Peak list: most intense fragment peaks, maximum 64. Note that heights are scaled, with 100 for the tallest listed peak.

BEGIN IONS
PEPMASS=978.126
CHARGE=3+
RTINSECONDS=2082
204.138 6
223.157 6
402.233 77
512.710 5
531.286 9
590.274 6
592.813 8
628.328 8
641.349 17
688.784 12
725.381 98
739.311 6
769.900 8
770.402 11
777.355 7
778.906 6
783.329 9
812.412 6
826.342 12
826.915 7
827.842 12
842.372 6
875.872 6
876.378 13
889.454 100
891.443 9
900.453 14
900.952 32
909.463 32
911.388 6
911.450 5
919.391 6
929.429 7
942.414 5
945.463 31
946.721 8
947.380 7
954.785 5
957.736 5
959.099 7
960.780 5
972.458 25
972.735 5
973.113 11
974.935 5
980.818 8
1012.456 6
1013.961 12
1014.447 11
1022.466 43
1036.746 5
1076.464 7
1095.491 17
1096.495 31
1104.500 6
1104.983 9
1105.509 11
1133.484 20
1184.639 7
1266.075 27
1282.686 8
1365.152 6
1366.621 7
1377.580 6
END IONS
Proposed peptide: HLPASGPTQPPVVSSTNEGS[+79.9663]PSPPEPTGK (very strong)
Mods: phosphorylation on S20
Molecular formula: C123H195N34O47P
Calculated mass: 2931.3651 Da
Explained intensity: 68%
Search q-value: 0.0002
Protein: Transforming growth factor beta-1-induced transcript 1 protein (TGFB1I1, O43294)
Taxon: Homo sapiens
Neutral mass: 2931.356 Da
Specificity: one end was not made by the enzyme
Residues the ladder does not order: H1-Q9, P10-V12, N17-E18, P24-E25, P26-K29
Peaks accounted for: 223.157 a2 | 402.233 y4 | 628.328 y6 | 641.349 b13(2+) | 688.784 y13(2+) | 725.381 y7 | 739.311 y14(2+) | 769.900 b16-H2O(2+) | 770.402 b16-H2O(2+) 13C | 777.355 y16-H3PO4(2+) | 778.906 b16(2+) | 812.412 y8 | 826.342 y16(2+) | 826.915 b17-H2O(2+) | 875.872 y17(2+) | 876.378 y17(2+) 13C | 889.454 b9 | 900.453 b18(2+) | 909.463 y9 | 945.463 prec-H3PO4(3+) | 972.458 prec-NH3(3+) | 1012.456 b20(2+) | 1013.961 y20-NH3(2+) | 1022.466 y20(2+) | 1076.464 y10 | 1095.491 b22-H2O(2+) | 1104.500 b22(2+) | 1133.484 y11 | 1266.075 b25(2+)

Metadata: The sample comes from Homo sapiens. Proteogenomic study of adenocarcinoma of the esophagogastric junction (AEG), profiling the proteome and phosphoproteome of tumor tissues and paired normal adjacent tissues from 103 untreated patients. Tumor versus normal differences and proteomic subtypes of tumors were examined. The enzyme used for digestion was trypsin. The mass spectrometer used for acquisition was autoflex.